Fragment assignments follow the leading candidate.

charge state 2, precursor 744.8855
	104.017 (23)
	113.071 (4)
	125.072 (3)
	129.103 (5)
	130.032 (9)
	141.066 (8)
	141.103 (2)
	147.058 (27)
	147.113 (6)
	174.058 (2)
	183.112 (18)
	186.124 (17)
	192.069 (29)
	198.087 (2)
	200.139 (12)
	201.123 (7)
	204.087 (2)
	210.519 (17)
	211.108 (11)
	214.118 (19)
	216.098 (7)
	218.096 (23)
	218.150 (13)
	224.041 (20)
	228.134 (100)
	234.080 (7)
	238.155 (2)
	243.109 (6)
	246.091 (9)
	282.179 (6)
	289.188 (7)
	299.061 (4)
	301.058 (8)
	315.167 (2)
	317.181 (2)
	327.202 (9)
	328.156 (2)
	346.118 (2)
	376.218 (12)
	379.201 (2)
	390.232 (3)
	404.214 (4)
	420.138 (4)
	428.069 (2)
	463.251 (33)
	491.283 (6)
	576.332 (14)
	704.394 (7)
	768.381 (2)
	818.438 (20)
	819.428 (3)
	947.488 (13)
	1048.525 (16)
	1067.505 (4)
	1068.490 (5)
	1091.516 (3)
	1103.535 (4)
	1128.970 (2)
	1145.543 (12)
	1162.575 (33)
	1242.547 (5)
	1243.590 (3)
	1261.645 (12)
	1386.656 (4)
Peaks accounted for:
y2: 218.15
y3: 289.19
y4: 376.22
y5: 463.25
y6: 576.33
y7: 704.39
y8: 818.44
y9: 947.49
y10: 1048.53
y11: 1162.58
y12: 1261.65
b2: 228.13
b3: 327.20
y2-NH3: 201.12
y11-NH3: 1145.54
b2-NH3: 211.11
a2: 200.14
internal NV-CO: 186.12
internal NT-H2O: 198.09
internal NV: 214.12
internal NT: 216.10
internal NQ: 243.11
internal VNT: 315.17
Top hit: INVNTENQISSAKA - 99%
Modifications: none
Formula: C61H105N19O24
Precursor error: -1.0 ppm
Intensity explained: 56%
Bond coverage: 11 of 13
From protein: Probable fructose-bisphosphate aldolase (fbaA, P13243)
Location: 230-243
Residues the ladder does not order: I1-N2, K13-A14

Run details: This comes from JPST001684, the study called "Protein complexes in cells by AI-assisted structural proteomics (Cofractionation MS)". Sample origin: Bacillus subtilis subsp. subtilis str. 168. Sample details: strain: 168. The enzyme used for digestion was trypsin. Analysis was carried out on Q Exactive.